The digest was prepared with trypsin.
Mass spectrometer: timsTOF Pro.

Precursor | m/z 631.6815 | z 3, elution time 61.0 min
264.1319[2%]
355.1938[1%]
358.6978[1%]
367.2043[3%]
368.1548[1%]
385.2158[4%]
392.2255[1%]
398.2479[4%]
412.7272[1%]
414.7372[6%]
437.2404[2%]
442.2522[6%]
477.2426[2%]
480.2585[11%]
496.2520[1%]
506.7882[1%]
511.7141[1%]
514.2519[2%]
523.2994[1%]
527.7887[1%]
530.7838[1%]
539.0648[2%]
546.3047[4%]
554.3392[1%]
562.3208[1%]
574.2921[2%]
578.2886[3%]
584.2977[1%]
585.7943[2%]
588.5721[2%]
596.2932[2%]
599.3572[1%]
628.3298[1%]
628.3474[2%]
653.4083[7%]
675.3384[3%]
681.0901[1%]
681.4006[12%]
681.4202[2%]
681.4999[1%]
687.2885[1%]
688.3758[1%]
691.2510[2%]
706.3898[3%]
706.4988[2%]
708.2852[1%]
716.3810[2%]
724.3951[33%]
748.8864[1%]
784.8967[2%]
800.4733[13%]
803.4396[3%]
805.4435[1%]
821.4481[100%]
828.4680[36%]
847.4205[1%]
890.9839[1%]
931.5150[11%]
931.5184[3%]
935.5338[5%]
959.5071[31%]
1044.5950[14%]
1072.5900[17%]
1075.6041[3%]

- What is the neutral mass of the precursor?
  The neutral mass is 1892.023 Da, from (m/z − 1.00728) × 3.

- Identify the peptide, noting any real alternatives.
  IQRPSVFMLPPLEHTK
Estimated confidence: confident
Next best: nothing close

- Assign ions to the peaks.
  367.2043	y3-H2O
368.1548	int(EHT)
385.2158	y3
398.2479	b3
414.7372	b7²⁺
477.2426	int(PLEH)
480.2585	b8²⁺
496.2520	y4-H2O
527.7887	b9-H2O²⁺
574.2921	int(PPLEH)
578.2886	int(PLEHT)
653.4083	a6
675.3384	int(PPLEHT)
681.4006	b6
706.3898	y6-H2O
724.3951	y6
800.4733	a7
803.4396	y7-H2O
821.4481	y7
828.4680	b7
931.5150	a8
959.5071	b8
1044.5950	a9
1072.5900	b9